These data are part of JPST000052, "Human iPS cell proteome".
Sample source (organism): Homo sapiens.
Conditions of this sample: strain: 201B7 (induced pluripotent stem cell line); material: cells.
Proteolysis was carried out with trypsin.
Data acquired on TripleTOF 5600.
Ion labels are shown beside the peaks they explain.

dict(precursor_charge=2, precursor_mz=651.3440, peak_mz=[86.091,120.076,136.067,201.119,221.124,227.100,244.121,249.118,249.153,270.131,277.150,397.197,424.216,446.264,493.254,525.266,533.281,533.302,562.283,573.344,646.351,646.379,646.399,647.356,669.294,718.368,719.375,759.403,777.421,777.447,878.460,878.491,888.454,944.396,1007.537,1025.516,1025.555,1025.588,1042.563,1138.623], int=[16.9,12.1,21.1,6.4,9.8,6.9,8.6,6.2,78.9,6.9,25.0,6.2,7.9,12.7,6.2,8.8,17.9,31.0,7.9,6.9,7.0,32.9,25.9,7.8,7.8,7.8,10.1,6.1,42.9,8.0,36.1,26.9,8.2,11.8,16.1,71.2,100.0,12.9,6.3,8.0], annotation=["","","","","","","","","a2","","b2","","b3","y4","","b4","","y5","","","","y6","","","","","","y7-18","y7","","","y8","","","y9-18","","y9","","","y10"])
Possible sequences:
- YIFTMLSSLAR: 99%
PTMs: none; Molecular formula: C60H96N14O16S; Calculated monoisotopic mass: 1300.6849 Da; Error: -8.8 ppm; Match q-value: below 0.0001; Protein: DNA topoisomerase 2-alpha (TOP2A, P11388); Protein positions: 805-815; Precursor neutral mass: 1300.673 Da; Residues whose order the peaks leave open: S8-R11